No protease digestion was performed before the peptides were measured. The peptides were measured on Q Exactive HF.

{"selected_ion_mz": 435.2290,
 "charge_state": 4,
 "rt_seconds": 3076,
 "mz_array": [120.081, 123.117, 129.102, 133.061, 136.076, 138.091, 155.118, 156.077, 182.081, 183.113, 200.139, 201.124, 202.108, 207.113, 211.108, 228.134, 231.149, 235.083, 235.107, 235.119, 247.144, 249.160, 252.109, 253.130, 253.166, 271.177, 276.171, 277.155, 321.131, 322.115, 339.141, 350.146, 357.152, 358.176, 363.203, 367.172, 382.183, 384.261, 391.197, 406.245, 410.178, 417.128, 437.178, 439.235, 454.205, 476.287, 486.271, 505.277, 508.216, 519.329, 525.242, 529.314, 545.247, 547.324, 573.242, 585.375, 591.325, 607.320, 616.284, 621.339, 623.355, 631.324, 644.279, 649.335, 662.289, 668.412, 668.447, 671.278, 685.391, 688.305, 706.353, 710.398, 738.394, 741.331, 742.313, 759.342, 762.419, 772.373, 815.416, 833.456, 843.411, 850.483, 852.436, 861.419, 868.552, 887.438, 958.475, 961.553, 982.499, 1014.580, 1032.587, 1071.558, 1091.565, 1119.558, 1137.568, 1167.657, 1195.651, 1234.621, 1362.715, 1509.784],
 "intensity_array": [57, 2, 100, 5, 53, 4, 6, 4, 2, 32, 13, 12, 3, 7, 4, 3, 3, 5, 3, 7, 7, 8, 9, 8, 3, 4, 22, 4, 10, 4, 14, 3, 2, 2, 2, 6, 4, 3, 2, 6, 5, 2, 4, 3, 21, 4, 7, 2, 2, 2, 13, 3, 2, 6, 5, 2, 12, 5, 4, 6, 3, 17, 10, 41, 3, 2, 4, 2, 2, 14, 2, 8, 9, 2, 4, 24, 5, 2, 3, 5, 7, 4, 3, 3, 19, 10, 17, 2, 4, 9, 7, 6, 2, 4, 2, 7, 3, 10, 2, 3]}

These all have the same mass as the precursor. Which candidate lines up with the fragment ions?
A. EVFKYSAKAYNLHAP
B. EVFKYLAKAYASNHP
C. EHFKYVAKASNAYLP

B
b and y ions matched in the spectrum: 4 for A, 12 for B and 0 for C.

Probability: 0.99
Interpreted peaks: imm(F) (120.08), imm(Y) (136.08), b5-H2O (649.34), y7 (759.34), internal FK (276.17), y4 (454.21), y9 (958.48), y6 (688.31), internal SNH (339.14), internal AK (200.14), y5 (525.24), a2 (201.12), internal SNH-H2O (321.13), y8 (887.44), y11 (1234.62), internal NH (252.11), internal YL-CO (249.16), y2 (253.13), b9-H2O (1032.59), y2-H2O (235.12), b4-H2O (486.27), internal VF (247.14), internal AY-CO (207.11), y10 (1071.56), y3 (367.17), b6-H2O (762.42), internal ASNH (410.18), b7-H2O (833.46), internal YL (277.16), y7-NH3 (742.31), internal KYLA (476.29), y4-NH3 (437.18), internal AKA (271.18), b2-H2O (211.11), internal AY (235.11), b10-H2O (1195.65), internal FKY (439.24), internal LAKA (384.26), y3-NH3 (350.15), y13 (1509.78), internal KAY (363.20), b8-H2O (961.55), y7-H2O (741.33), y6-NH3 (671.28), b3-H2O (358.18), y5-NH3 (508.22), y12 (1362.72)